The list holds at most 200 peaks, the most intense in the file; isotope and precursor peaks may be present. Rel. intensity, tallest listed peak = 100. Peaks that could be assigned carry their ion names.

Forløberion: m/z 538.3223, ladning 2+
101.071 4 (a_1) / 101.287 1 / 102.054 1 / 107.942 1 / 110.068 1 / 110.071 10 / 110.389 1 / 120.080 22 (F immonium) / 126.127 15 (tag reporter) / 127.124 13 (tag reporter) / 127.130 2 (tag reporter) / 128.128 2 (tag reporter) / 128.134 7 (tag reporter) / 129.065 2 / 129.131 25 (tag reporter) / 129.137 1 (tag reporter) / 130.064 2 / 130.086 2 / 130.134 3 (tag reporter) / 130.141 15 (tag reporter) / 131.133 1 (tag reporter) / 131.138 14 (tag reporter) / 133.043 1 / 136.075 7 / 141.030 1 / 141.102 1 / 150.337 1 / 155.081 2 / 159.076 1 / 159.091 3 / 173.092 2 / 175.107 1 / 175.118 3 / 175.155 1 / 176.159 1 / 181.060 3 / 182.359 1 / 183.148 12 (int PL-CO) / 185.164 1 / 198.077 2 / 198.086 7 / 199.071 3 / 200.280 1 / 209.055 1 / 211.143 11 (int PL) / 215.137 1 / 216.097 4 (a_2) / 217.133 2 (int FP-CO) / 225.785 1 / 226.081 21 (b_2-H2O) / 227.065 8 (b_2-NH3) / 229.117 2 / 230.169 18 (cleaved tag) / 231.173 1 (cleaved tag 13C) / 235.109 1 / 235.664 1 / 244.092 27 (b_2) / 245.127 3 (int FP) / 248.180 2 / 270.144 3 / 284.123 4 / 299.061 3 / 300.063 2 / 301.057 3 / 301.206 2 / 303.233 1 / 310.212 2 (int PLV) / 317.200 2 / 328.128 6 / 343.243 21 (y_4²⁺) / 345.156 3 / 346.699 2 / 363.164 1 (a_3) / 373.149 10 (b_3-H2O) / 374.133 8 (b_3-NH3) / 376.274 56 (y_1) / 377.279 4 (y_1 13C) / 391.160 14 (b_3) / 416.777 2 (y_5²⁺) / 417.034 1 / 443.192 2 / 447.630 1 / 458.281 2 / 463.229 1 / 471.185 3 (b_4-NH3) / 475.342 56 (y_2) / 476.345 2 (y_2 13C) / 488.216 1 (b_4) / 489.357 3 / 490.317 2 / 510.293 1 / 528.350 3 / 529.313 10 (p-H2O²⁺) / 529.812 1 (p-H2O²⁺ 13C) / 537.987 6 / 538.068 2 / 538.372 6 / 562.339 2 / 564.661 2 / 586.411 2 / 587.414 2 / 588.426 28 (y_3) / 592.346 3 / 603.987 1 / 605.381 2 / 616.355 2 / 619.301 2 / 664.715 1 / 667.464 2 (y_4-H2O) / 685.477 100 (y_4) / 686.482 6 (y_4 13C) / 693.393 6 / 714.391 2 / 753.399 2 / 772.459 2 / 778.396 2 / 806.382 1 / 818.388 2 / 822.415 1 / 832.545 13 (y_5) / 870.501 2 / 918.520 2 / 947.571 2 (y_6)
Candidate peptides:
1) QDFPLVK[TMT6plex] (99%)
Modified residues: a TMT 6/10/11-plex tag on K7
Monoisotopic mass: 1074.6276 Da
Intensity explained: 77%
Cleavages seen: 6 of 6
From protein: ATPase H+ transporting V1 subunit E1 (ATP6V1E1, A0ABI7Z0R8)
Protein positions: 139-145
Organism: Felis catus
Neutral mass: 1074.630 Da
Stretches of unproven order: none

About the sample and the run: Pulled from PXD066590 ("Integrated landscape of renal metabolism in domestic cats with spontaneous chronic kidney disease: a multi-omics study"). The sample was taken from Felis catus. Digestion protease: trypsin. These spectra were measured on Orbitrap Fusion Lumos.